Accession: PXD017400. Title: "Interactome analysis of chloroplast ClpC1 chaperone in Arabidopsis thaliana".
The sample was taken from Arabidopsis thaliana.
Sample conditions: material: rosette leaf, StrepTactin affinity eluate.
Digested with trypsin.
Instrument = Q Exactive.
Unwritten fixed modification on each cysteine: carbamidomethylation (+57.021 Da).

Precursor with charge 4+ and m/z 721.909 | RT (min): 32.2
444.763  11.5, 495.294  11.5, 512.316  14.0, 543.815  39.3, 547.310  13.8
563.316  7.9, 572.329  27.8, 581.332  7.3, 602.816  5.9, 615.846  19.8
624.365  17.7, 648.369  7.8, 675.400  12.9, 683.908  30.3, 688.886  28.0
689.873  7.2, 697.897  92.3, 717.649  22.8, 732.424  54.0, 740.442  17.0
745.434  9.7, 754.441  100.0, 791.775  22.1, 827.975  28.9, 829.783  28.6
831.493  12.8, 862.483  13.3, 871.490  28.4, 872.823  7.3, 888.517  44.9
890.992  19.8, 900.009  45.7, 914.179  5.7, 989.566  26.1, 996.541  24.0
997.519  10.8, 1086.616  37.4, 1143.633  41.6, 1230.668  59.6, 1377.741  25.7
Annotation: 547.310 [y5], 675.400 [y6], 732.424 [y7], 831.493 [y8], 888.517 [y9], 444.763 [y9^2], 989.566 [y10], 495.294 [y10^2], 1086.616 [y11], 543.815 [y11^2], 1143.633 [y12], 572.329 [y12^2], 1230.668 [y13], 615.846 [y13^2], 1377.741 [y14], 791.775 [y23^3], 829.783 [y24^3], 512.316 [b5], 624.365 [b12^2], 697.897 [b13^2], 754.441 [b14^2], 827.975 [b15^2], 871.490 [b16^2], 581.332 [b16^3], 900.009 [b17^2], 563.316 [y12-18^2], 862.483 [b8-17], 688.886 [b13-18^2], 745.434 [b14-18^2], 890.992 [b17-18^2], 717.649 [prec-17^4]
Putative peptide: VGLKNPNRPIASFIFSGPTGVGKSELAK (near certain, 99%)
Modifications: none
Monoisotopic mass: 2883.5971 Da
Share of listed intensity explained: 89%
Cleavages seen: 14 of 27
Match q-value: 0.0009
Neutral mass: 2883.607 Da
Stretches of unproven order: V1-K4, P6-S12, S24-K28